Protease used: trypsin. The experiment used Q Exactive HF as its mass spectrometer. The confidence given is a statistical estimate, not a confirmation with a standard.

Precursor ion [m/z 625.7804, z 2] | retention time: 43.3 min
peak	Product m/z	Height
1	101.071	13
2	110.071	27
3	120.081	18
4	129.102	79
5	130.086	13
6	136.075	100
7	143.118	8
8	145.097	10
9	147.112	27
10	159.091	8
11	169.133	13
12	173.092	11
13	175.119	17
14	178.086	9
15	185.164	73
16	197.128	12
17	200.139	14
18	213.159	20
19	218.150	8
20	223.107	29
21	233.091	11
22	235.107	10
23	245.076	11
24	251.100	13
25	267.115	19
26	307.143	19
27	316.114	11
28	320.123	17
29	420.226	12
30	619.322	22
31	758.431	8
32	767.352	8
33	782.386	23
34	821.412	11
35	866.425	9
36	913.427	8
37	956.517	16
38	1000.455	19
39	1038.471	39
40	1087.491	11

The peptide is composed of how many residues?
Number of residues: 10.

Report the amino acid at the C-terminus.
K = lysine.

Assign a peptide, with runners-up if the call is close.
YSSMYAQLC[Carbamidomethyl]K
Estimated probability: 0.99

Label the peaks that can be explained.
147.112 = y1, 307.143 = y2, 420.226 = y3, 619.322 = y5, 782.386 = y6, 913.427 = y7, 1000.455 = y8, 1087.491 = y9, 251.100 = b2, 129.102 = y1-H2O, 130.086 = y1-NH3, 233.091 = b2-H2O, 320.123 = b3-H2O, 223.107 = a2, 235.107 = YA internal, 101.071 = Imm-Q, 136.075 = Imm-Y